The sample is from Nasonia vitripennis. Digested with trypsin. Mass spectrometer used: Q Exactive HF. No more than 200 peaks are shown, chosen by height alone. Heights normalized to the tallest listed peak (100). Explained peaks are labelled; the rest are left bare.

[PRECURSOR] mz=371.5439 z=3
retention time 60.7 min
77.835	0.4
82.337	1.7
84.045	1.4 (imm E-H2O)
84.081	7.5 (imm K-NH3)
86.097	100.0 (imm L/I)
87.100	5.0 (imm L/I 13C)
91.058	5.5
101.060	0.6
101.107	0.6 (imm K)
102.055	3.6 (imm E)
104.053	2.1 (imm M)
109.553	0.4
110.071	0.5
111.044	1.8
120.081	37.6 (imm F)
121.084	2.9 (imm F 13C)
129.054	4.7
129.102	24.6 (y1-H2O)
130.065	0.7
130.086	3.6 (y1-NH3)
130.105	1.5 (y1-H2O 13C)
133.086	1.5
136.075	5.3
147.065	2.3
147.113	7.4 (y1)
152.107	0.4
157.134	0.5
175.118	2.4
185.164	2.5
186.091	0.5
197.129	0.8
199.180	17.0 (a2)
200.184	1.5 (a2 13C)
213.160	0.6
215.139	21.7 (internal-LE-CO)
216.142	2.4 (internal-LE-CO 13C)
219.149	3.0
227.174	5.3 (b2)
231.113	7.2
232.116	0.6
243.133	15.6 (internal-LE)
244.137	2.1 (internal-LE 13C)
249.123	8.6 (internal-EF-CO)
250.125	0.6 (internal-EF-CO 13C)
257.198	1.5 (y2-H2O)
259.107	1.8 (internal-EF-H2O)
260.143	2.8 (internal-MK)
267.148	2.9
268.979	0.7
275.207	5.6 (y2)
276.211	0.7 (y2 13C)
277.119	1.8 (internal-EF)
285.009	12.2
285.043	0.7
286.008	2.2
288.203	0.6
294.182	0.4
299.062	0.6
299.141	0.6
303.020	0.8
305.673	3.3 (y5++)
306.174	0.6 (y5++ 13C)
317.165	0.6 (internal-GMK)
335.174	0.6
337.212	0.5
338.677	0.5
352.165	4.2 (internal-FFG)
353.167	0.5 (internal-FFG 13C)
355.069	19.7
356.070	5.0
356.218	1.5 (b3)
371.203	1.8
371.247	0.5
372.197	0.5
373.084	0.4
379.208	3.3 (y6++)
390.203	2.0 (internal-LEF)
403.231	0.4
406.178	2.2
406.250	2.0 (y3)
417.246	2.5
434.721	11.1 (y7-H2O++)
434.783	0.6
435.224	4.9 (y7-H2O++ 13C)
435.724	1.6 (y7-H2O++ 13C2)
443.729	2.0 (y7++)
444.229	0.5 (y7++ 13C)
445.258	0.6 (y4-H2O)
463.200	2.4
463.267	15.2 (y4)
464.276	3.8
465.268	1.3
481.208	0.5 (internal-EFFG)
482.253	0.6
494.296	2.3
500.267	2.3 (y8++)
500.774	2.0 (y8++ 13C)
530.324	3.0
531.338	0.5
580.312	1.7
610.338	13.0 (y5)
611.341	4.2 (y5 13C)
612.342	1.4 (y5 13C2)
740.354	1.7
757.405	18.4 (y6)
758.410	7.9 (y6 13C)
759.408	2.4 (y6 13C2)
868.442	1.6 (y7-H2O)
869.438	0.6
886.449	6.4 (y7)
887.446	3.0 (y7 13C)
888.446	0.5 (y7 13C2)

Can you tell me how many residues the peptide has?
Peptide length = 9 residues.

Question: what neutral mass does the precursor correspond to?
(m/z − 1.00728) × 3 = 1111.610 Da.

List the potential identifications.
  ILEFFGMKK, 0.99

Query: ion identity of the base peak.
The peak at m/z 86.097 is the ion imm L/I, which here means the immonium ion of leucine or isoleucine.